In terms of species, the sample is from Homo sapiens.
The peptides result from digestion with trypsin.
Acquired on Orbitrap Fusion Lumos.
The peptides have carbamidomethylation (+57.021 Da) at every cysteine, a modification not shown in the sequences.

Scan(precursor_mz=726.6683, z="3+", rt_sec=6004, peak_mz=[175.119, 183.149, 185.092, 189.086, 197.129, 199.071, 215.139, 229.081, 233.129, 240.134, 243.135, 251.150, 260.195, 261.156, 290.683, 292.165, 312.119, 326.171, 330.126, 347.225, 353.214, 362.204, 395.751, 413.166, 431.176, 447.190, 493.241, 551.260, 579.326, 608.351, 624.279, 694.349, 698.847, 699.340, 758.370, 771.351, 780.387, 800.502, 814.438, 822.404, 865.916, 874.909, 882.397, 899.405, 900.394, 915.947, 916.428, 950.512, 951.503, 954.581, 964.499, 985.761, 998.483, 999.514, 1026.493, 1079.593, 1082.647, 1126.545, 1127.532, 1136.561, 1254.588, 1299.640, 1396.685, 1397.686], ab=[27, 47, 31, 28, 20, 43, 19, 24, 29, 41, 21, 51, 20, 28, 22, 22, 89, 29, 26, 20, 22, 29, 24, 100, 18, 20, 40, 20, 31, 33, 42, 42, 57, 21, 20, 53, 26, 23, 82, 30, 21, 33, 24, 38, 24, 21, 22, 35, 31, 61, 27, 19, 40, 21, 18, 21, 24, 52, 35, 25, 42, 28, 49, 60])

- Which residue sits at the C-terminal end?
  Lysine (K).

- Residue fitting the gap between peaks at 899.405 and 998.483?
  The distance between the peaks is 99.078, which fits the residue mass of valine (V), 99.068.

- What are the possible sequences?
  [+42.0106]-ADTTPNGPQGAGAVQFMMTNK (prob. 99%)

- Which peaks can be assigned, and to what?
  261.16 is y2, 362.20 is y3, 493.24 is y4, 624.28 is y5, 771.35 is y6, 899.41 is y7, 998.48 is y8, 1126.55 is y10, 1254.59 is y12, 229.08 is b2, 330.13 is b3, 431.18 is b4, 882.40 is y7-NH3, 865.92 is y17-NH3++, 915.95 is y18-H2O++, 916.43 is y18-NH3++, 312.12 is b3-H2O, 413.17 is b4-H2O, 551.26 is internal PNGPQG

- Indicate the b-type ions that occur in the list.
  b2, b3 and b4.

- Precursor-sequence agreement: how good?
  We calculate m/z 726.6700, so the error is -2.3 ppm.